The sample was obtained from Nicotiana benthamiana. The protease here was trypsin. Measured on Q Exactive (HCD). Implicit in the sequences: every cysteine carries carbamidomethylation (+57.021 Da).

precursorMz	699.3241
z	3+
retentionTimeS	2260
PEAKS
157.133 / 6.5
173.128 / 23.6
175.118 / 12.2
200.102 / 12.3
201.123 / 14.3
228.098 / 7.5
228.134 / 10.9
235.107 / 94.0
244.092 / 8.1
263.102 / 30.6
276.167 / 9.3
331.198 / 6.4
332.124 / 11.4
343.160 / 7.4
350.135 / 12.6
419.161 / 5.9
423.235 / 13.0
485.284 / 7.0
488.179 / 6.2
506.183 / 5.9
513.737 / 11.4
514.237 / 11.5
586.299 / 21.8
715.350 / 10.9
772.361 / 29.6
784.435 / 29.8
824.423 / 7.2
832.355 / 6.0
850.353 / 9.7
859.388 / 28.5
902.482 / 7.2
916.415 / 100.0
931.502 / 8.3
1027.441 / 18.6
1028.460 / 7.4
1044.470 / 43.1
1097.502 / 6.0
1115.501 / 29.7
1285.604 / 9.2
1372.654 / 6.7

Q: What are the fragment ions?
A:
175.118	y1 +R
276.167	y2 +T
423.235	y3 +F
586.299	y4 +Y
715.350	y5 +E
772.361	y6 +G
859.388	y7 +S
916.415	y8 +G
1044.470	y9 +Q
1115.501	y10 +A
1285.604	y12 +GL
1372.654	y13 +S
263.102	b2 +DF
350.135	b3 +S
1027.441	y9-NH3
513.737	y9-H2O++
1097.502	y10-H2O
332.124	b3-H2O
419.161	b4-H2O
506.183	b5-H2O
850.353	b9-H2O
235.107	a2
173.128	int. VT-CO
200.102	int. AQ
201.123	int. VT
514.237	y9-H2O++ isotope

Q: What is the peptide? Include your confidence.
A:
1. DFSSSVTSGLAQGSGEYFTR (confidence 0.99)

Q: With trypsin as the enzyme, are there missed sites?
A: There are none.